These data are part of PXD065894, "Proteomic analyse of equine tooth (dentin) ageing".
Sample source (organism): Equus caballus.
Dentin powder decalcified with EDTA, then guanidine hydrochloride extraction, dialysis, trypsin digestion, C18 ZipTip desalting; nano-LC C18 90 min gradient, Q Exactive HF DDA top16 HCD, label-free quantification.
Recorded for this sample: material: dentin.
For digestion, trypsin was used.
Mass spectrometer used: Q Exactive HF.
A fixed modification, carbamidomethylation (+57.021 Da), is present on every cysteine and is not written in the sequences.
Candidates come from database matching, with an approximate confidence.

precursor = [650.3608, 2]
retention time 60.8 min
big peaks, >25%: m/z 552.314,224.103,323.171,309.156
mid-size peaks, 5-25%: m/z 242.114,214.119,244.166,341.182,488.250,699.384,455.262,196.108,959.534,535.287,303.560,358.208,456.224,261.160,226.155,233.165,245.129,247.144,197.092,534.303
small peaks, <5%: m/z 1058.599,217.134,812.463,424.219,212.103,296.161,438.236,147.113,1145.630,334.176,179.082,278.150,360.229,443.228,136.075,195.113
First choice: GPSVFIFPPNPK, very strong, 99%
Chemical formula: C64H94N14O15; Calculated mass: 1298.7023 Da; Share of listed intensity explained: 91%; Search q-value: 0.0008; Specificity: one end was not made by the enzyme
Matched peaks:
  147.113 y_1
  244.166 y_2
  358.208 y_3
  455.262 y_4
  552.314 y_5
  699.384 y_6
  812.463 y_7
  959.534 y_8
  1058.599 y_9
  1145.630 y_10
  242.114 b_3
  341.182 b_4
  488.250 b_5
  226.155 y_2-18
  438.236 y_4-17
  535.287 y_5-17
  224.103 b_3-18
  323.171 b_4-18
  214.119 a_3
  195.113 int. PP
  212.103 int. PN
  217.134 int. FP-28
  233.165 int. FI-28
  245.129 int. FP
  247.144 int. VF
  261.160 int. FI
  309.156 int. PPN
  334.176 int. SVF
  360.229 int. VFI
  456.224 int. FPPN